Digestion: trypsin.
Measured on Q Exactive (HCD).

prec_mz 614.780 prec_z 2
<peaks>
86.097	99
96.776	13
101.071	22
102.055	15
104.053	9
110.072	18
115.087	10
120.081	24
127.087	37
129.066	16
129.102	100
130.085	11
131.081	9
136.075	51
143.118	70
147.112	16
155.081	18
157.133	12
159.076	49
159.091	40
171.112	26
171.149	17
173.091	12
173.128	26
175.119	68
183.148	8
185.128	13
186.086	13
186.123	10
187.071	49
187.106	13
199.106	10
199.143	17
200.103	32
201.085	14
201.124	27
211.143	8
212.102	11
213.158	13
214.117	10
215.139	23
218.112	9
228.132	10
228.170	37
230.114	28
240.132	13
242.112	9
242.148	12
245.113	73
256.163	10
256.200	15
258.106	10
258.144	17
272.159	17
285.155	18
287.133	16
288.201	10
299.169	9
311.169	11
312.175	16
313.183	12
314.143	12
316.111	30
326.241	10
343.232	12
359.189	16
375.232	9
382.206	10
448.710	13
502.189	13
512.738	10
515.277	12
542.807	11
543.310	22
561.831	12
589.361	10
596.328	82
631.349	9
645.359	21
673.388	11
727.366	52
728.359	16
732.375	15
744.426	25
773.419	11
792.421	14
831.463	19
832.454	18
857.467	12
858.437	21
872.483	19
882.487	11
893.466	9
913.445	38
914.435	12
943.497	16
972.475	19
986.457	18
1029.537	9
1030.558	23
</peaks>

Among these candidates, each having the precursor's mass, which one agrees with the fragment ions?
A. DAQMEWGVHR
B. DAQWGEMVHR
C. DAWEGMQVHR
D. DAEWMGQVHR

DAEWMGQVHR (D). Matching the b and y ions to the spectrum gives 4 for A, 5 for B, 5 for C and 8 for D.

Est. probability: 98%
Fragment annotation:
y5: 596.328
y1: 175.119
y6: 727.366
b2: 187.071
a2: 159.076
imm. W: 159.091
y7: 913.445
b3: 316.111
imm. Q: 101.071
imm. H: 110.072
int GQV: 285.155
y2: 312.175
imm. E: 102.055
y7-NH3 2+: 448.710
b4: 502.189
y8-H2O 2+: 512.738
imm. M: 104.053